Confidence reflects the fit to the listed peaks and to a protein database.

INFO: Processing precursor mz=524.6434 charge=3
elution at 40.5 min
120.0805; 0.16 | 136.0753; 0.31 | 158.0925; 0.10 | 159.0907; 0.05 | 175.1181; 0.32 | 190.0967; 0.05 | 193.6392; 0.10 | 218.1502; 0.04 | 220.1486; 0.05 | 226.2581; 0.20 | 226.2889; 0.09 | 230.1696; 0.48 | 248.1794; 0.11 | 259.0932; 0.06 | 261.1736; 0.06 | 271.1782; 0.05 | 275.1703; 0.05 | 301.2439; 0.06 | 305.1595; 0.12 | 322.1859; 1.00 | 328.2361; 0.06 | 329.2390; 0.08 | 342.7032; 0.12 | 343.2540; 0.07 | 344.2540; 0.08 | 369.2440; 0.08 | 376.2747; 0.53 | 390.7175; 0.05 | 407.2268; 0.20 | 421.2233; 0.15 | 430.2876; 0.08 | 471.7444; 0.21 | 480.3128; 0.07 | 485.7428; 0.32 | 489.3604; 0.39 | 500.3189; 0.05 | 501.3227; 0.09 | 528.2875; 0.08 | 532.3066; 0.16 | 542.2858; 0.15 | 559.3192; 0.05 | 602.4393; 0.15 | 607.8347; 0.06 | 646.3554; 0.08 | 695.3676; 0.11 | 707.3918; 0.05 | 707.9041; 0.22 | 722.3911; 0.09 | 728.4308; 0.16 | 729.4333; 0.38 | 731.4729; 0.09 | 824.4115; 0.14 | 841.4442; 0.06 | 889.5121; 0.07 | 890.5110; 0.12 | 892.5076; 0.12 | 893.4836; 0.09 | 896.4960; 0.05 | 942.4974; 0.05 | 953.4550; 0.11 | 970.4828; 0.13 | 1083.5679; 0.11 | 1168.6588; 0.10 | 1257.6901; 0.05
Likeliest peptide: (+229.16)-RYYEELLK(+229.16) 99%
Modified residues: a TMT 6/10/11-plex tag on the N-terminus and a TMT 6/10/11-plex tag on K8; Chemical formula: C68[13C]8H120N14[15N]2O19; Precursor mass error: -2.6 ppm; Matched intensity: 38%; Source protein: Protein FAM91A1 (FAM91A1, Q658Y4); Species: Homo sapiens
Peak labels:
ion	m/z
y1	376.2747
y2	489.3604
y3	602.4393
b1++	193.6392
b2++	275.1703
b4	841.4442
b4++	421.2233
b5	970.4828
b5++	485.7428
b6	1083.5679
b6++	542.2858
b2-NH3	532.3066
b3-NH3	695.3676
b4-NH3	824.4115
b5-NH3	953.4550
imm(Y)	136.0753
whole tag	230.1696

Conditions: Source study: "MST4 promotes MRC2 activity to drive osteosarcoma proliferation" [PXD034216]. Sampled organism(s): Homo sapiens. Experimental condition: strain: SaOS-2; material: osteosarcoma cells; tmt mix: MST4 overexpression and empty vector control, three replicates each. The sample was digested using trypsin. Recorded with HCD fragmentation (instrument: Orbitrap Fusion).